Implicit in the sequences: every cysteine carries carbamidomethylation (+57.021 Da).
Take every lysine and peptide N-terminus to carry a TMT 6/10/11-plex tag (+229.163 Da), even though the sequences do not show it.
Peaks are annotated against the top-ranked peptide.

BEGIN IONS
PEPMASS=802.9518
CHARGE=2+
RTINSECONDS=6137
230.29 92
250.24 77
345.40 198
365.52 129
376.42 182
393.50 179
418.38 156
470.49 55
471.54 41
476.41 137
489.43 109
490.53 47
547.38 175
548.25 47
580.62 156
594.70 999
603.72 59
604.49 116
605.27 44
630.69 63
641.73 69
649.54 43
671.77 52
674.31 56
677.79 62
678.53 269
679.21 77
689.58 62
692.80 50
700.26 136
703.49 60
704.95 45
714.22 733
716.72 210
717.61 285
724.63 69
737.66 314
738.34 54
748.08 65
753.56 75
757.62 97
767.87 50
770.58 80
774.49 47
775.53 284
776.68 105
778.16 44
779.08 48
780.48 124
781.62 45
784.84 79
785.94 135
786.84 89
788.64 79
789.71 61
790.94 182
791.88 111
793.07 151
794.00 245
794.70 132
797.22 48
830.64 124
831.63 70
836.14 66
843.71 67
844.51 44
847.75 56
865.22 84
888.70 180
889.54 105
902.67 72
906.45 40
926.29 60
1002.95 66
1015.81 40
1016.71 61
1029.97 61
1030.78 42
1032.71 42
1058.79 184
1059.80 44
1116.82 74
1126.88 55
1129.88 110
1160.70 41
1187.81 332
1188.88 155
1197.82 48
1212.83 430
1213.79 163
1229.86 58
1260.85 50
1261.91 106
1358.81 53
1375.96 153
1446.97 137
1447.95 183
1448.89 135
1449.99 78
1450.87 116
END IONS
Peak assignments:
250.24,y2
345.40,b1
418.38,y4
476.41,b2
547.38,b3
548.25,b3 13C
594.70,b7^2
604.49,b4
678.53,b9^2
689.58,a5
714.22,b10^2
717.61,b5
775.53,y5
776.68,y5 13C
794.00,precursor-18^2
830.64,b6
831.63,b6 13C
888.70,y6
889.54,y6 13C
1058.79,y8
1059.80,y8 13C
1129.88,y9
1187.81,b7
1188.88,b7 13C
1260.85,y10
Leading candidate: DMAGLLKPAAC
Confidence: high, 99%
Monoisotopic mass: 1603.8832 Da
Precursor mass error: +3.7 ppm
Share of listed intensity explained: 43%
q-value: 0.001
Cleavage: one end was not made by the enzyme
Stretches of unproven order: P8-A9

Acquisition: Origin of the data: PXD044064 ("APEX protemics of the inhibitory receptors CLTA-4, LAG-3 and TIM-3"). Organism: Mus musculus. Proteins were digested with trypsin. Mass spectrometer Orbitrap Fusion, fragmentation CID. Fragment tolerance: 0.5 m/z.